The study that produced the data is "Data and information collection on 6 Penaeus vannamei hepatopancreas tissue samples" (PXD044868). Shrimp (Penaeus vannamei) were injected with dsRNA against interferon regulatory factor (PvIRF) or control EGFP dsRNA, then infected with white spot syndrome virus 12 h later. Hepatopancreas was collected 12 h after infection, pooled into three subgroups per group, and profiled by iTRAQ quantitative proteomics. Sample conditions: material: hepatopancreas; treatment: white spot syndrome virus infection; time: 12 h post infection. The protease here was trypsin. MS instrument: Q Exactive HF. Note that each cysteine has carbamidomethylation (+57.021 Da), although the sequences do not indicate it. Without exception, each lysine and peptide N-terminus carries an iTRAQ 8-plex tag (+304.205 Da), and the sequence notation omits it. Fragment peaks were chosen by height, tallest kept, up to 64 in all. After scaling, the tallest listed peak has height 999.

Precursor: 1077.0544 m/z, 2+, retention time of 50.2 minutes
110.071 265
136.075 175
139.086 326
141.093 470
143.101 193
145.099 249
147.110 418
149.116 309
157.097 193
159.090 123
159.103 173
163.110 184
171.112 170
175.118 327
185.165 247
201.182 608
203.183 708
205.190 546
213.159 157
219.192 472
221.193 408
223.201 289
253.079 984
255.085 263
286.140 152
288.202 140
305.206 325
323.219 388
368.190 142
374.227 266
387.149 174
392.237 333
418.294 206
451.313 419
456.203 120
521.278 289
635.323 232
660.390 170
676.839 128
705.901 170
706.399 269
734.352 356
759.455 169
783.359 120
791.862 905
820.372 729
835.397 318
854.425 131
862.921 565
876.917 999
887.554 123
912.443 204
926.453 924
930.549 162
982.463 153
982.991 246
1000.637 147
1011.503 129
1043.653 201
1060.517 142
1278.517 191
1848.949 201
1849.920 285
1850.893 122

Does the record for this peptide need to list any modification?
No.

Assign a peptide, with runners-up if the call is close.
SENAEFVRDDDGIVIGL
Estimated confidence: 0.99

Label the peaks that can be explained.
876.917 b13(2+)
926.453 b14(2+)
791.862 b11(2+)
820.372 b12(2+)
734.352 b10(2+)
392.237 b1
835.397 b5
521.278 b2
982.991 b15(2+)
635.323 b3
171.112 y2-18
982.463 b6
286.140 int DGI
1011.503 b16(2+)
676.839 b9(2+)
783.359 b11-17(2+)